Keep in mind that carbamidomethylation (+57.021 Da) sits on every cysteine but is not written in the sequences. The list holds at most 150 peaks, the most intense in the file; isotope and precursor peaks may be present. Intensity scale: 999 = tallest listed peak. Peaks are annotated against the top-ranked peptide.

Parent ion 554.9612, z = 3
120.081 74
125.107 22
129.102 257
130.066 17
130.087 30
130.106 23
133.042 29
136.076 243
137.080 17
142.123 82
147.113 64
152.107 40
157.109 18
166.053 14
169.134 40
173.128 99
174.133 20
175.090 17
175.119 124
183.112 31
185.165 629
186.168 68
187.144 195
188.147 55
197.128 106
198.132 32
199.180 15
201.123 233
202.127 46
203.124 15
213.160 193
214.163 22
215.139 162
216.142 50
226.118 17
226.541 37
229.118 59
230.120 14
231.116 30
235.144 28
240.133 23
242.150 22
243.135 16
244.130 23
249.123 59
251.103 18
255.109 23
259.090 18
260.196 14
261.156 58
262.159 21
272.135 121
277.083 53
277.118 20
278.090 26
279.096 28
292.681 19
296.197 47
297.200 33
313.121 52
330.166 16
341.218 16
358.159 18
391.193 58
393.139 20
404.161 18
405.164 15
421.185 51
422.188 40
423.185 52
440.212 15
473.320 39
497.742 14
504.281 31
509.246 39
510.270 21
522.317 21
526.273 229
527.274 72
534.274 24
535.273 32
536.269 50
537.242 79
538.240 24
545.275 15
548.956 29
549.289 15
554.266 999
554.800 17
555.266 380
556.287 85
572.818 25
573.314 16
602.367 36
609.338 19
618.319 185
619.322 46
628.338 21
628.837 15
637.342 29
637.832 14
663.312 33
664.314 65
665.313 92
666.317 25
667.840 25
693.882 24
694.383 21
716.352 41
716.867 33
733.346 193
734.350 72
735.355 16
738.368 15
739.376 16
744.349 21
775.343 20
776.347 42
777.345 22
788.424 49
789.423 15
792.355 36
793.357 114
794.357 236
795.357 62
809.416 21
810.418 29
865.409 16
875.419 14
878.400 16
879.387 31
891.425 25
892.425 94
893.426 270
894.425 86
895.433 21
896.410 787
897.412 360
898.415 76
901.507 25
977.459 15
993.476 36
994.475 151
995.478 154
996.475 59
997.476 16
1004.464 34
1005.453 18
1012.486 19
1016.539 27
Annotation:
175.119,y(1)
473.320,y(4)
602.367,y(5)
788.424,y(7)
901.507,y(8)
1016.539,y(9)
572.818,y(10)^2
637.342,y(11)^2
693.882,y(12)^2
277.118,b(2)
157.109,y(1)-H2O
292.681,y(5)-H2O^2
628.338,y(11)-H2O^2
744.349,b(6)-H2O
249.123,a(2)
548.956,parent-H2O^3
120.081,F immonium
549.289,parent-H2O^3+i
573.314,y(10)^2+i
628.837,y(11)-H2O^2+i
694.383,y(12)^2+i
789.423,y(7)+i
Top hit: EFIEKDLGEEGLKR
Match probability: 0.90
Lower-ranked matches: n/a
PTMs: none
Elemental formula: C73H119N19O25
Calculated monoisotopic mass: 1661.8625 Da
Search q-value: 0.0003
Protein's organism: Fervidobacterium pennivorans
Residues whose order the peaks leave open: E1-F2, G8-E9, G11-K13

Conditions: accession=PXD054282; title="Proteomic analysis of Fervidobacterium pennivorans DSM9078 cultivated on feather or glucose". organism=Fervidobacterium pennivorans DSM 9078. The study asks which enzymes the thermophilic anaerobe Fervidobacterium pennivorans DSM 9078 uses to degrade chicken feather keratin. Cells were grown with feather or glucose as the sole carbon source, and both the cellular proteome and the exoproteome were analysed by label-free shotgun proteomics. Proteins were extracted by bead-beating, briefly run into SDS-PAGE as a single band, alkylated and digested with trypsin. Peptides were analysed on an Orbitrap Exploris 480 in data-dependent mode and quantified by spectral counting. Sample conditions: strain: DSM 9078; genome: CP003260. Protease: trypsin. MS/MS acquired on Orbitrap Exploris 480.